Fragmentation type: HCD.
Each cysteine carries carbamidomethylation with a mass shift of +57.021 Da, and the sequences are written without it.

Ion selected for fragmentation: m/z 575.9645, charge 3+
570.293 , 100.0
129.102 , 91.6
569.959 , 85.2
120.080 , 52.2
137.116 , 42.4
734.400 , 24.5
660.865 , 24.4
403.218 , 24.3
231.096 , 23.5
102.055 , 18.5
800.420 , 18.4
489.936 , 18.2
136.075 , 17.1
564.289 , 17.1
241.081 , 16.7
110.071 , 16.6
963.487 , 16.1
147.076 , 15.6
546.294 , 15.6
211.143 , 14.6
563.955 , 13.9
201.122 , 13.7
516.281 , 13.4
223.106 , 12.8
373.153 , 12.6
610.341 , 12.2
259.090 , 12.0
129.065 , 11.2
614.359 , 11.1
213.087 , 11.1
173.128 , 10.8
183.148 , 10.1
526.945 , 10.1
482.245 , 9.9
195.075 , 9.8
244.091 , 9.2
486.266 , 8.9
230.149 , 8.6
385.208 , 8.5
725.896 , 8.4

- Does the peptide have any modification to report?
  Negative.

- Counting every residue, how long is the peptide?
  Number of residues: 14.

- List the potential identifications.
  EEFTKKYGEKRPVD (secure, 98%)

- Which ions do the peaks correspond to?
  p-NH3+++ (570.293), p-H2O+++ (569.959), imm(F) (120.080), y12++ (734.400), y11++ (660.865), a2+ (231.096), a1+ (102.055), y7+ (800.420), y12+++ (489.936), imm(Y) (136.075), b2-H2O+ (241.081), y8+ (963.487), y9++ (546.294), y10++ (610.341), b2+ (259.090), y5+ (614.359), y8++ (482.245), y4+ (486.266), internal TK (230.149)